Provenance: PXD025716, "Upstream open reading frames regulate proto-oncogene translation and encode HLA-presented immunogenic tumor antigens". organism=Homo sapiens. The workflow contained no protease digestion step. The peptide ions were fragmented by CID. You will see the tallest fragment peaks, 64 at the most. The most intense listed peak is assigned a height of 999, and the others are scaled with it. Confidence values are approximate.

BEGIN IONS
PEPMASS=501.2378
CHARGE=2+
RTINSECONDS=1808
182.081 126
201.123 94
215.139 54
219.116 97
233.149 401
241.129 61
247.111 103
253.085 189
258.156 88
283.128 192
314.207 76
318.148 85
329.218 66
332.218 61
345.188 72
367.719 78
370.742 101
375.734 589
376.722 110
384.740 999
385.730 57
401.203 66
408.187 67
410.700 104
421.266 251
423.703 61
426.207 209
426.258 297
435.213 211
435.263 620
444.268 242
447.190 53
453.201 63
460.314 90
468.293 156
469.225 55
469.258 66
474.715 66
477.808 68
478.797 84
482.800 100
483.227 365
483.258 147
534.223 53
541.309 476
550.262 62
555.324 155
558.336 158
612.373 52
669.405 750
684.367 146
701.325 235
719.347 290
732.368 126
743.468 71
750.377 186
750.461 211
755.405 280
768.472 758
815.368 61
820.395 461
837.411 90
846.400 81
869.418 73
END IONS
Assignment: HPELNGATY
Estimated confidence: 0.90
Chemical formula: C44H64N12O15
Monoisotopic mass: 1000.4614 Da
Precursor mass error: -0.4 ppm
Intensity explained: 11%
Cleavages seen: 2 of 8
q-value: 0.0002
Protein: C-terminal-binding protein 2 (CTBP2, P56545)
Species: Homo sapiens
Observed mass: 1000.461 Da
Fragment assignments:
* 182.081 = y1
* 283.128 = y2
* 719.347 = b7
* 820.395 = b8
* 410.700 = b8 2+
* 846.400 = y8-H2O
Another precursor seems to contribute: TRSPVKVTL/2 at m/z 500.81, with y2 233.149, b2 258.156, y3 332.218, b3 345.188, y4 460.314, b5 541.309, b6 669.405, y7 743.468, b7 768.472